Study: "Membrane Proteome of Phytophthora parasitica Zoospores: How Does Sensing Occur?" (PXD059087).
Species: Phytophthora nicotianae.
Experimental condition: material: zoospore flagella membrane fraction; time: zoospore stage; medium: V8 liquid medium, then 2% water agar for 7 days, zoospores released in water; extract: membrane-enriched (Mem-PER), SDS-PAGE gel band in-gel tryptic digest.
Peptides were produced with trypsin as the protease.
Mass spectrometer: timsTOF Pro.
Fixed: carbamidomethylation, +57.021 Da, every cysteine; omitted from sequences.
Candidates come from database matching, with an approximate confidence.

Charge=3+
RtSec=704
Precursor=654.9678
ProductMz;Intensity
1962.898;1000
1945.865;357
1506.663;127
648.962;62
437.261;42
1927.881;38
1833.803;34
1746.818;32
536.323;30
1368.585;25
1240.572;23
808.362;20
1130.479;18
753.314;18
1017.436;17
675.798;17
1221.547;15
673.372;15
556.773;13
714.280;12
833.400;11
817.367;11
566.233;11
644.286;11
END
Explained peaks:
536.323 y4
673.372 y5 +H
833.400 y6 +C
1368.585 y10
753.314 y11++ +H
817.367 y12++ +Q
1746.818 y13 +I
1833.803 y14 +S
1130.479 b9
714.280 b11++ +CH
1221.547 y9-H2O
675.798 y10-H2O++
808.362 y12-H2O++
648.962 prec-H2O+++
ID: Q[Deamidated]SIQHEEYNCHVYVR (75%); alternatively QSIQ[Deamidated]HEEYNCHVYVR (15%); alternatively QSIQHEEYNCHVYVR via the M+1 peak (5%)
Source protein: Synaptobrevin protein (AM587_10014908, W2HFU5)
Species: Phytophthora nicotianae
Precursor neutral mass: 1961.882 Da